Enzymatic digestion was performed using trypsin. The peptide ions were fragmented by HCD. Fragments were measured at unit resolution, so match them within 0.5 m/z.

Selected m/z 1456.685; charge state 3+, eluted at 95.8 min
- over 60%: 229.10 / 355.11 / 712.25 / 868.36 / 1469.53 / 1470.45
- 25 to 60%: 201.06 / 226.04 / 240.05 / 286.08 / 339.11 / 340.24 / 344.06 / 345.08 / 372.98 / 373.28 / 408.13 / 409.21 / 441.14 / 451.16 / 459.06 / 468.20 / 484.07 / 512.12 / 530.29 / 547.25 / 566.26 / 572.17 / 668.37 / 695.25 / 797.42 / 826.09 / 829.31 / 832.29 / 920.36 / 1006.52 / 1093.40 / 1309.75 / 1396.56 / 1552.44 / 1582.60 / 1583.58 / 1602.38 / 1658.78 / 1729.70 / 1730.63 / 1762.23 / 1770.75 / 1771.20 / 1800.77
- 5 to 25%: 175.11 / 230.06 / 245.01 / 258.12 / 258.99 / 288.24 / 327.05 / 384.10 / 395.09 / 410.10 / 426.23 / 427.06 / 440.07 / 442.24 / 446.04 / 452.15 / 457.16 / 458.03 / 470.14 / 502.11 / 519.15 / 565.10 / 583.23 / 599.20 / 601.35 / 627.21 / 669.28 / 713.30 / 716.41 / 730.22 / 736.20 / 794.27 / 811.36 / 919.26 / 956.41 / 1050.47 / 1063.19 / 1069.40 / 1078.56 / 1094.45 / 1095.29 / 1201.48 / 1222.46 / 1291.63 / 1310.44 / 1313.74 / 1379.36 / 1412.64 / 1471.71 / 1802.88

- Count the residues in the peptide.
  A total of 39 residues.

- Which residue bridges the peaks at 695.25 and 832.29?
  It works out to 137.04, which fits histidine (H) (residue mass 137.06).

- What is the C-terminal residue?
  Arginine (R)

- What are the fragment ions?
  175.11  y1+
288.24  y2+
451.16  y3+
226.04  y3++
566.26  y4+
695.25  y5+
832.29  y6+
919.26  y7+
1006.52  y8+
1093.40  y9+
547.25  y9++
1222.46  y10+
1469.53  y12+
1582.60  y13+
1729.70  y14+
1800.77  y15+
1770.75  y31++
229.10  b2+
286.08  b3+
372.98  b4+
601.35  b6+
730.22  b7+
829.31  b8+
355.11  b4-H2O+
468.20  b5-H2O+
583.23  b6-H2O+
712.25  b7-H2O+
811.36  b8-H2O+
201.06  a2+
258.12  a3+
713.30  b7-H2O+ iso1
1094.45  y9+ iso1
1470.45  y12+ iso1
1730.63  y14+ iso1

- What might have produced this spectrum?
  DLGSIDEVPQISLEEALSSQEVEVAFIC[Carbamidomethyl]SESSSHEDYIR
Estimated probability: 99%
Alternative assignments: -

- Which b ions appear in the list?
  b2, b3, b4, b6, b7 and b8.